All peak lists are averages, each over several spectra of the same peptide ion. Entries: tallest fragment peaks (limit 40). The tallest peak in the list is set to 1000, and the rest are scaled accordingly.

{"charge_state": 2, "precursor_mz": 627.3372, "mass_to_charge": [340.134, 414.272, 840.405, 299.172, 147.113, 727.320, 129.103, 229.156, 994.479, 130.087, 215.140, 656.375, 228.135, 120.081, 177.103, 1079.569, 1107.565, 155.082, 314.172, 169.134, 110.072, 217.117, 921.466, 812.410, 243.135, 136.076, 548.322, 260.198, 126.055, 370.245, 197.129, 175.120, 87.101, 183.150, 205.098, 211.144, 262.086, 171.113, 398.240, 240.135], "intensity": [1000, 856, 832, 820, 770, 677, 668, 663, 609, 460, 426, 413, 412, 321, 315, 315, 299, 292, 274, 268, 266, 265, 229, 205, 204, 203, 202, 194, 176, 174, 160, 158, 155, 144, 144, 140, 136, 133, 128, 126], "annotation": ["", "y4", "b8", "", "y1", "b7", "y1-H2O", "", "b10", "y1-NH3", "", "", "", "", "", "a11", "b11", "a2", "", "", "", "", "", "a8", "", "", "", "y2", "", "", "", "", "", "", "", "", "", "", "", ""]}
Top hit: E(pyro)AAMRGEIPGLK - high
Modified residues: cyclisation to pyroglutamate on E1
Formula: C54H92N16O16S
Bonds covered: 4 of 11

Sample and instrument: Taxonomy: Escherichia coli. Precursors were fragmented using HCD.